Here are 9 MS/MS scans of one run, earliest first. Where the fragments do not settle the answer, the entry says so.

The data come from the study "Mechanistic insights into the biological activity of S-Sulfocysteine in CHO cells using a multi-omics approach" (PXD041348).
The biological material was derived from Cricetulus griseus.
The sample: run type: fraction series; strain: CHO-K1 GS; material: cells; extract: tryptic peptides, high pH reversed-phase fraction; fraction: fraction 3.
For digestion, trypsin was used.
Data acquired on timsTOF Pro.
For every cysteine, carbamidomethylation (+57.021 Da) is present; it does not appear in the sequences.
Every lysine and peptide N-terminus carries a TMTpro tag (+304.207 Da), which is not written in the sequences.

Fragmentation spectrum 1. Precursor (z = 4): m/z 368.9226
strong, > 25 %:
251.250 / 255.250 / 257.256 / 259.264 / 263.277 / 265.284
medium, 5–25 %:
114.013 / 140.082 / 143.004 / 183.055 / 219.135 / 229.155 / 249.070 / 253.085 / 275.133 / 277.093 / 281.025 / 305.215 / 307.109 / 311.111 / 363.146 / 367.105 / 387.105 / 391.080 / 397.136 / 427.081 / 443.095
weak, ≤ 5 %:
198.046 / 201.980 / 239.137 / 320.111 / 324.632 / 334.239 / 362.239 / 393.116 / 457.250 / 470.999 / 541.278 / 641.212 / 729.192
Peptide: none found

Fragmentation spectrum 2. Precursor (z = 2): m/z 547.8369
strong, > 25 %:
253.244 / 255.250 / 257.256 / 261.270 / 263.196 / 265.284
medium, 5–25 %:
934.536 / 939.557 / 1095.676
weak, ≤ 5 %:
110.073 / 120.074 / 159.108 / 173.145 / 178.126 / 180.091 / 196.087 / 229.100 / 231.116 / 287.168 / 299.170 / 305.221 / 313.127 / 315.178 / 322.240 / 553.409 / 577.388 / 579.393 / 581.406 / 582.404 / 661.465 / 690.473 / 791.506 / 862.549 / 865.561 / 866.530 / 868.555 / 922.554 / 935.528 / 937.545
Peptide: no peptide assigned

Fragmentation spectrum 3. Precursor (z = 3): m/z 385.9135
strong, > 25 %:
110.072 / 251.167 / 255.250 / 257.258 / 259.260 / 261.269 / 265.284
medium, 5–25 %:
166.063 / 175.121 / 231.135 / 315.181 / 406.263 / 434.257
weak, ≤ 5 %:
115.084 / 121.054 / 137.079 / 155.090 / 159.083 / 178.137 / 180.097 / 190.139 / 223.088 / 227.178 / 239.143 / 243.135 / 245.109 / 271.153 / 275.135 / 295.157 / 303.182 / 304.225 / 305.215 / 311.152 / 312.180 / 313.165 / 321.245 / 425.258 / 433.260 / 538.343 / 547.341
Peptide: EIAILHR [45%] / something else [55%]
Annotated peaks: immonium H at 110.072, y1 at 175.121, y2-NH3 at 295.157, cleaved tag at 305.215, y2 at 312.180, a1 at 406.263, y3 at 425.258, b1 at 434.257, y4 at 538.343, b2 at 547.341

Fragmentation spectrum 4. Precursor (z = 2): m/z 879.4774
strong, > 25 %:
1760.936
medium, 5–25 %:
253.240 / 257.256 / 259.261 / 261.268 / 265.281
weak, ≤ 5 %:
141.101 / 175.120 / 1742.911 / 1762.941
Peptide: unknown

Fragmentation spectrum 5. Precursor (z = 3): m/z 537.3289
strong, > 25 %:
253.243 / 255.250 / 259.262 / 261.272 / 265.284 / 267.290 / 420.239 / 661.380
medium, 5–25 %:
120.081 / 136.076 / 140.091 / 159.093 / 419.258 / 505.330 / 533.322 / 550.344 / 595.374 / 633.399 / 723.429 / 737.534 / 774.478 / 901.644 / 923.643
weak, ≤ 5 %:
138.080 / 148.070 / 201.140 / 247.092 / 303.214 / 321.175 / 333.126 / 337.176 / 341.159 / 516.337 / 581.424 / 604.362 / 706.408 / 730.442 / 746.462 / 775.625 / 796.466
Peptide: DLQLLQGSK [90%]
Annotated peaks: b1 at 420.239, a2 at 505.330, b2 at 533.322, y3 at 595.374, b3 at 661.380, y4-NH3 at 706.408, y4 at 723.429

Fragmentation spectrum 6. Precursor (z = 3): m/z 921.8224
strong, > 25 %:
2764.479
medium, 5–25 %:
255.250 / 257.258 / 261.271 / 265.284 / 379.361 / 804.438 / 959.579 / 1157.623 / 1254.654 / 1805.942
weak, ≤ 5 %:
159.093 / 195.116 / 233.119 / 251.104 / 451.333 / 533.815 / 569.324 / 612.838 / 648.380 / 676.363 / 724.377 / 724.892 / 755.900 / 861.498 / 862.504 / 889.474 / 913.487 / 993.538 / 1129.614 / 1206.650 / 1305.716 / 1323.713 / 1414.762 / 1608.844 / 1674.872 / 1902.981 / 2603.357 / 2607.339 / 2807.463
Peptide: SPNSAPAGGPNPVGEVDMRLAGPLR [60%] / something else [40%]
Annotated peaks: y17^2 at 889.474, b11 at 1254.654

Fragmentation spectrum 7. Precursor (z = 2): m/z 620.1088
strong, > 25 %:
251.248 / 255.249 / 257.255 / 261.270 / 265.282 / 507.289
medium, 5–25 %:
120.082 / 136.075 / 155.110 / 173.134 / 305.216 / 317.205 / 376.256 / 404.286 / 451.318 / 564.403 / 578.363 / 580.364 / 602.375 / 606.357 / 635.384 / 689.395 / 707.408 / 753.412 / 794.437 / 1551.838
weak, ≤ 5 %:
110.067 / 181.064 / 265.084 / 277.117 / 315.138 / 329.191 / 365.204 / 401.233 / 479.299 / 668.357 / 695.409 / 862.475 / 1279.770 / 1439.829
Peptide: unidentified

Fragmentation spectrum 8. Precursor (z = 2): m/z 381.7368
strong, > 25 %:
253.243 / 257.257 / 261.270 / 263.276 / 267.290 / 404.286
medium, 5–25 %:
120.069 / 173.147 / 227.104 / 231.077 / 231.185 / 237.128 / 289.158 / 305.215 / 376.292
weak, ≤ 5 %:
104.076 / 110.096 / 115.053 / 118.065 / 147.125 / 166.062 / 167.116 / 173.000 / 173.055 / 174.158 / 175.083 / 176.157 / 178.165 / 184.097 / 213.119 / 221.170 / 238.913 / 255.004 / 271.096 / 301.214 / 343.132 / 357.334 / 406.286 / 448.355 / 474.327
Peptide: unidentified

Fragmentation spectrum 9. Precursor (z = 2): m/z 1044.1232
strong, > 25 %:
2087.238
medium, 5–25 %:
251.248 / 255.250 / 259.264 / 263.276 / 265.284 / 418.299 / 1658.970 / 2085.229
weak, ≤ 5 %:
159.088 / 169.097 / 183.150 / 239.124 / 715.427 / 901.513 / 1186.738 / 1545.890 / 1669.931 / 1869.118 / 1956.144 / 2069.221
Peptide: unidentified